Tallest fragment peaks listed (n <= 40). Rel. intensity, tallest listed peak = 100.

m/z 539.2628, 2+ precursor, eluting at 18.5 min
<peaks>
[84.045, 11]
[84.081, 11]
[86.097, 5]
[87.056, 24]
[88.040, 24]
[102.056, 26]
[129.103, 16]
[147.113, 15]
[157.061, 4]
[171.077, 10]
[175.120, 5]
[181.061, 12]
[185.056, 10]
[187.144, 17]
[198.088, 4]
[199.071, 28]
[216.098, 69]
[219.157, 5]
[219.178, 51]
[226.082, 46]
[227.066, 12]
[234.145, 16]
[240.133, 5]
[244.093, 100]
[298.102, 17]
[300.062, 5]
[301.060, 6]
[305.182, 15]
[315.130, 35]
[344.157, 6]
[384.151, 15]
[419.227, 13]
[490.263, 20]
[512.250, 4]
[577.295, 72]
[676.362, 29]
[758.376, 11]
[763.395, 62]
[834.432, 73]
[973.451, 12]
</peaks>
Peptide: NEASVSANASK
P(correct): 0.99
Also possible: -
Elemental formula: C42H72N14O19 | Calculated mass: 1076.5098 Da | Bonds covered: 9 of 10 | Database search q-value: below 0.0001 | Protein: Glycylpeptide N-tetradecanoyltransferase (Nmt, O61613) | Residues: 60-70 | Species: Drosophila melanogaster | Measured neutral mass: 1076.511 Da
Fragment matches: imm. E-H2O at 84.045, imm. K-NH3 at 84.081, a(1) at 87.056, imm. E at 102.056, y(1)-H2O at 129.103, y(1) at 147.113, a(2) at 216.098, b(2)-H2O at 226.082, b(2)-NH3 at 227.066, y(2) at 234.145, b(2) at 244.093, b(3)-NH3 at 298.102, y(3) at 305.182, b(3) at 315.130, internal SANA at 344.157, b(4)-H2O at 384.151, y(4) at 419.227, y(5) at 490.263, y(6) at 577.295, y(7) at 676.362, y(8) at 763.395, y(9) at 834.432

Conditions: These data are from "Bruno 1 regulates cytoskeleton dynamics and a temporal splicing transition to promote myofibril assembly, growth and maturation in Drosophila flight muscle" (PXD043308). The sample derives from Drosophila melanogaster. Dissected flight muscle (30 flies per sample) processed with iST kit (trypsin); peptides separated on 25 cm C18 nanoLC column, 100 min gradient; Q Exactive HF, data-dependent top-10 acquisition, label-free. Protease used: trypsin. MS2 spectra: HCD, acquired on Q Exactive HF.